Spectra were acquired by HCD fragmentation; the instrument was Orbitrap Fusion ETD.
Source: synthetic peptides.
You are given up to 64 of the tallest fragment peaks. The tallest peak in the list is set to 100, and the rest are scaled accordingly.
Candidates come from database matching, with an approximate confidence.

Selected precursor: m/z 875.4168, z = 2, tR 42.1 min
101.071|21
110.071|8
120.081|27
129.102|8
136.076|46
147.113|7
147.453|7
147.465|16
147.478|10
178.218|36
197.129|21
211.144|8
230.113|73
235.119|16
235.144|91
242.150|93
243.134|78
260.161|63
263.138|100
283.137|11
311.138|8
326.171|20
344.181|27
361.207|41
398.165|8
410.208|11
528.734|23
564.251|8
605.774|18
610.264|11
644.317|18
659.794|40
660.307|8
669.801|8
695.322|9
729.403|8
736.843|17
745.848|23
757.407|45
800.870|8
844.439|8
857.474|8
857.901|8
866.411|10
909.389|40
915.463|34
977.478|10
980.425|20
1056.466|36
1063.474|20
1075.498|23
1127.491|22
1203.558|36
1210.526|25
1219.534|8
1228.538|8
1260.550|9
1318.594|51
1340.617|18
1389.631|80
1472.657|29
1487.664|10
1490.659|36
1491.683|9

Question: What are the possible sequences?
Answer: VYFPHLSAC(cam)QDATQL, probability 0.99

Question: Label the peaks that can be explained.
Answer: 101.071: immonium Q | 110.071: immonium H | 120.081: immonium F | 136.076: immonium Y | 230.113: TQ internal | 235.119: PH internal | 235.144: a2 | 242.150: y2-H2O | 243.134: y2-NH3 | 260.161: y2 | 263.138: b2 | 311.138: YF internal | 344.181: y3-NH3 | 361.207: y3 | 410.208: b3 | 644.317: b5 | 659.794: b11^2+ | 660.307: b11^2+ iso1 | 695.322: b12^2+ | 729.403: a6 | 736.843: b13-H2O^2+ | 745.848: b13^2+ | 757.407: b6 | 800.870: b14-H2O^2+ | 844.439: b7 | 866.411: prec-H2O^2+ | 915.463: b8 | 1075.498: b9 | 1203.558: b10 | 1318.594: b11 | 1340.617: y12 | 1389.631: b12 | 1472.657: b13-H2O | 1487.664: y13 | 1490.659: b13 | 1491.683: b13 iso1

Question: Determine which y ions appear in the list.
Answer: y2, y3, y12 and y13.

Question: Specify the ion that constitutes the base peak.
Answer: m/z 263.138 is b2: the first 2 residues (VY), charge 1+.

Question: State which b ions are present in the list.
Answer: b2, b3, b5, b6, b7, b8, b9, b10, b11, b12 and b13.